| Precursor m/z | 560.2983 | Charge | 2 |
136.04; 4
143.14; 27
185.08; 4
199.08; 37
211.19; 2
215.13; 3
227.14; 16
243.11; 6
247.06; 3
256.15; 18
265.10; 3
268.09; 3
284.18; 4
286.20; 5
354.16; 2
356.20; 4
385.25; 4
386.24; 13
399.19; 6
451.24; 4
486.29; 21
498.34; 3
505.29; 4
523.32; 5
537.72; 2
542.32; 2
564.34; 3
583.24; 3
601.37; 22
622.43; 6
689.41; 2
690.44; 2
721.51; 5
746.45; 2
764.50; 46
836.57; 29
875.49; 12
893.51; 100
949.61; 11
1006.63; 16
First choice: LLEYDTVTR[Label:13C(6)15N(4)]
ID confidence: 0.99
Chemical formula: C43[13C]6H80N8[15N]4O17; Monoisotopic mass: 1118.5847 Da; Precursor mass error: -2.4 ppm; Intensity explained: 64%; Bond coverage: 8 of 8; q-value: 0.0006; Protein: Adipocyte plasma membrane-associated protein (APMAP, Q9HDC9); Protein's organism: Homo sapiens; Observed mass: 1118.582 Da
Explained peaks: 185.08 is y1; 286.20 is y2; 385.25 is y3; 486.29 is y4; 601.37 is y5; 764.50 is y6; 893.51 is y7; 1006.63 is y8; 227.14 is b2; 356.20 is b3; 268.09 is y2-H2O; 583.24 is y5-H2O; 746.45 is y6-H2O; 875.49 is y7-H2O; 199.08 is a2; 136.04 is immonium Y

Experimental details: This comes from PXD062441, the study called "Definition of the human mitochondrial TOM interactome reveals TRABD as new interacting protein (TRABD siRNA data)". organism=Homo sapiens. Experimental condition: strain: HEK293 Flp-In T-REx; material: whole cell lysate; medium: SILAC DMEM high glucose with 10% dialyzed FBS; time: 72 h after siRNA transfection; silac mix: TRABD siRNA versus non-targeting siRNA. Enzyme used for proteolysis: trypsin. Mass spectrometer Orbitrap Ascend, fragmentation HCD. Low-resolution MS/MS; allow 0.5 m/z on fragment masses.